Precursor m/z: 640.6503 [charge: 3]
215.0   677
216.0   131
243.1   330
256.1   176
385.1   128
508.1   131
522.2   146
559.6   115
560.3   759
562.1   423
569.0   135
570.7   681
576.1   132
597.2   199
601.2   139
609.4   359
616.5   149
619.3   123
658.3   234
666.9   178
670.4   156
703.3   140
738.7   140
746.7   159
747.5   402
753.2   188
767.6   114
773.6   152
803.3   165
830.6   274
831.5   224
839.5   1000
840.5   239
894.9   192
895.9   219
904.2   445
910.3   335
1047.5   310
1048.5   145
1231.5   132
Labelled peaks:
mz,ion
256.1,y2
385.1,y3
522.2,y4
658.3,y5
910.3,y7
1047.5,y8
1231.5,y10
616.5,y10++
666.9,y11++
746.7,y12++
839.5,y14++
560.3,y14+++
904.2,y15++
243.1,b2
894.9,y15-H2O++
215.0,a2
1048.5,y8 iso1
Candidate: LEGQC[+57.0215]TALHHDK[+8.0142]HETK[+8.0142]
Certainty: 99%
Precursor error: +0.0 ppm
Cleavages seen: 11 of 15
Organism: Homo sapiens
Observed mass: 1918.929 Da

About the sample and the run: Organism(s): Homo sapiens. The experiment used Orbitrap Fusion as its mass spectrometer. The fragment scans are low resolution (about ±0.5 m/z).